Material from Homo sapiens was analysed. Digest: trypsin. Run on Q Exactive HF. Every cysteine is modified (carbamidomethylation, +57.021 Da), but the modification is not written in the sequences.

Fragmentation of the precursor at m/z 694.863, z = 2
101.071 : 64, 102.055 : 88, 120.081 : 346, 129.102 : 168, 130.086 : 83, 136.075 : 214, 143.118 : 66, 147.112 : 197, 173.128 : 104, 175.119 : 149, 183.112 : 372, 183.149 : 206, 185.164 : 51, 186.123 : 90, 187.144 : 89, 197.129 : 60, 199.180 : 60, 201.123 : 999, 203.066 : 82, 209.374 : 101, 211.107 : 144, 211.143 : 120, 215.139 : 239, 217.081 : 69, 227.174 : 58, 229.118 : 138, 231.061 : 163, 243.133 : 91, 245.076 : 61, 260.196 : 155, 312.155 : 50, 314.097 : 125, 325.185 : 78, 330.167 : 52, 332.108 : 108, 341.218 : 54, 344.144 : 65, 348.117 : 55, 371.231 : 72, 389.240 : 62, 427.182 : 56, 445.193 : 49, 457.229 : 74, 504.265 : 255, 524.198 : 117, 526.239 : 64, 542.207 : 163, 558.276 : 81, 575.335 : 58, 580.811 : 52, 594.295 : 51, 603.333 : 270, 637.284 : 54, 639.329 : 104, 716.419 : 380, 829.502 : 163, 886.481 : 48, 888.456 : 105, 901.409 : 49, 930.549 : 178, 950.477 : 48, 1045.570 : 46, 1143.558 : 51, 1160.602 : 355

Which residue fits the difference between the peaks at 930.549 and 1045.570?
The residue mass of aspartate (D) is 115.027, which matches the gap of 115.021.

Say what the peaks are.
a1 = 102.055 | y1-H2O = 129.102 | y1-NH3 = 130.086 | y1 = 147.112 | internal TL-CO = 187.144 | internal TL-H2O = 197.129 | internal LL-CO = 199.180 | a2 = 201.123 | internal N(deam)D-CO = 203.066 | b2-H2O = 211.107 | internal TL = 215.139 | internal DT = 217.081 | internal LL = 227.174 | b2 = 229.118 | internal N(deam)D = 231.061 | internal EL = 243.133 | internal N(deam)E = 245.076 | y2 = 260.196 | internal DTL-H2O = 312.155 | internal N(deam)DT-H2O = 314.097 | internal DTL = 330.167 | internal N(deam)DT = 332.108 | b3 = 344.144 | y3-H2O = 371.231 | y3 = 389.240 | internal N(deam)DTL = 445.193 | internal LVN(deam)E = 457.229 | y4 = 504.265 | b5-H2O = 542.207 | y5 = 603.333 | y6 = 716.419 | y7 = 829.502 | y8 = 930.549 | y9 = 1045.570 | y10 = 1160.602

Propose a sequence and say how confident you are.
1. EVN(deam)DTLLVN(deam)ELK (firm)